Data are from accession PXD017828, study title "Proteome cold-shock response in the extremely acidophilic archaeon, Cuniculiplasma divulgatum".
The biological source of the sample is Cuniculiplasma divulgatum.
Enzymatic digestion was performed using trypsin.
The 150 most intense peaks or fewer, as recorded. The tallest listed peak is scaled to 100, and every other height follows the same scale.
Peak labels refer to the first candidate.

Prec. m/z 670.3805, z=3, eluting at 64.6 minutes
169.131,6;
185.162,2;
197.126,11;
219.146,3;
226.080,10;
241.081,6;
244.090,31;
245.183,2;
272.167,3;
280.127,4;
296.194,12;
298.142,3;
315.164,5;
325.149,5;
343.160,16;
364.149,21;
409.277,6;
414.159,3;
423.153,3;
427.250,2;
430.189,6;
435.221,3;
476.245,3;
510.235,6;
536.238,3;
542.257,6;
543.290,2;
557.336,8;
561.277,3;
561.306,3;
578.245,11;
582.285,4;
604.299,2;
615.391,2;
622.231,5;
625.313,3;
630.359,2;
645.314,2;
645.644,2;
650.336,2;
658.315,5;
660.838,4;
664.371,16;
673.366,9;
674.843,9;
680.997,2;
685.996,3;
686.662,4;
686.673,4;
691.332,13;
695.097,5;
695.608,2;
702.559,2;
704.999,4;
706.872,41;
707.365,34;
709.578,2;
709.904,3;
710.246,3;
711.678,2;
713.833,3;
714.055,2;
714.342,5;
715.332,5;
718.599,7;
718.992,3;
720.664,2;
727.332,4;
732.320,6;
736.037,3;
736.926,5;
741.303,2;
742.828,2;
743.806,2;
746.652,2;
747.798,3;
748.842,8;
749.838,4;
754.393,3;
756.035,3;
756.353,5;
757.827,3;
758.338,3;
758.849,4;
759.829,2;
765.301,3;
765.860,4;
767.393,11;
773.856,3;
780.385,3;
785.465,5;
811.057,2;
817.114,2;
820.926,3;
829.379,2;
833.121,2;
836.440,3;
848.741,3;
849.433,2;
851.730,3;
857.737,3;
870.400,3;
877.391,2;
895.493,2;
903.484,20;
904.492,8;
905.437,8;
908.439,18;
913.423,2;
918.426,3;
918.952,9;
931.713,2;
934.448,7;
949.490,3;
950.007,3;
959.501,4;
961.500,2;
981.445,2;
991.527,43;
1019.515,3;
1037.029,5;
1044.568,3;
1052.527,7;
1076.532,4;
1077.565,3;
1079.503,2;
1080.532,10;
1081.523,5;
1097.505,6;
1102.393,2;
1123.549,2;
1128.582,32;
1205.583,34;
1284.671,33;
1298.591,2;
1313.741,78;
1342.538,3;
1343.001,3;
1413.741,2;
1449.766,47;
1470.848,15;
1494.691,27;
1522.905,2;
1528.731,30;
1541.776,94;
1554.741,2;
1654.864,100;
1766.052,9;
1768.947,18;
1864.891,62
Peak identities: 615.391 = y5, 1044.568 = y9, 1470.848 = y13, 785.465 = y14 2+, 1766.052 = y16, 244.090 = b2, 343.160 = b3, 1128.582 = y10-NH3, 226.080 = b2-H2O, 325.149 = b3-H2O, 315.164 = a3, 664.371 = prec-H2O 3+
Ranking:
1. ENVPVVIITADKDLNQIK (fairly confident)
Mods: none; Monoisotopic mass: 2008.1205 Da; Error: -0.4 ppm; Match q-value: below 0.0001; Taxon: Cuniculiplasma divulgatum; Order taken from the database: E1-N2, V6-T9, A10-D13, L14-K18